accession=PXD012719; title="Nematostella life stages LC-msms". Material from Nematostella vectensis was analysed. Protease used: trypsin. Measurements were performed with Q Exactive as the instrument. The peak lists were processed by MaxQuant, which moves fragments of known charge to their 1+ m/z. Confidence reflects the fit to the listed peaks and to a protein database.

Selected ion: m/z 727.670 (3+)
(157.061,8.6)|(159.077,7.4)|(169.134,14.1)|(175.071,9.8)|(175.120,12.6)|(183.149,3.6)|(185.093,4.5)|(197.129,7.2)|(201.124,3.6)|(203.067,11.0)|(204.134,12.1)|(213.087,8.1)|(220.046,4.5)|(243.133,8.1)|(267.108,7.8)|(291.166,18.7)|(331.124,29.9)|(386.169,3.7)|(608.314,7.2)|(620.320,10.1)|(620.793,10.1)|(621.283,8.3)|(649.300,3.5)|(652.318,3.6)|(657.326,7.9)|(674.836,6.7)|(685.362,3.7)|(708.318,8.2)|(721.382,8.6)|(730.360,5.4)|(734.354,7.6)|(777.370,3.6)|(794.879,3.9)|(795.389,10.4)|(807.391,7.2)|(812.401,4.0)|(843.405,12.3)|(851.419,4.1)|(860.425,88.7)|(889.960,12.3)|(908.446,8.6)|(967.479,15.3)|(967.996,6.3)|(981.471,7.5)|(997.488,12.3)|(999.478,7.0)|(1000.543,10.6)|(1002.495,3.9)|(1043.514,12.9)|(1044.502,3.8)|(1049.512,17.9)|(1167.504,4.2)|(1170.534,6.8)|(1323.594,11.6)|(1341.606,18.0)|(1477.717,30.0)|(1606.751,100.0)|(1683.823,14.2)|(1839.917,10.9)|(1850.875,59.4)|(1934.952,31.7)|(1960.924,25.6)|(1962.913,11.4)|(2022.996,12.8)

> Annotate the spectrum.
204.134 = y(2), 291.166 = y(3), 620.320 = y(6), 721.382 = y(7), 674.836 = y(12)^2, 1477.717 = y(13), 1606.751 = y(14), 860.425 = y(15)^2, 1850.875 = y(16), 203.067 = b(2), 331.124 = b(3), 730.360 = y(13)-H2O^2, 794.879 = y(14)-H2O^2, 851.419 = y(15)-H2O^2, 1960.924 = y(17)-H2O, 981.471 = y(17)-NH3^2, 175.071 = a(2), 201.124 = int SL, 243.133 = int LE

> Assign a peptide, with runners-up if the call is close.
SDQMLEEENDRLTESLSGK, 0.99

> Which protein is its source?
t-SNARE coiled-coil homology domain-containing protein (NEMVEDRAFT_v1g210276, A7SCT5), residues 7 to 25.

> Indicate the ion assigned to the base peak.
For m/z 1606.751, the assignment is y(14): the last 14 residues (EEENDRLTESLSGK), charge 1+.

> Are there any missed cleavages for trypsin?
1, located after R11.

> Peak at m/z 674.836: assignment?
The signal at m/z 674.836 is annotated y(12)^2: the last 12 residues (ENDRLTESLSGK), charge 2+.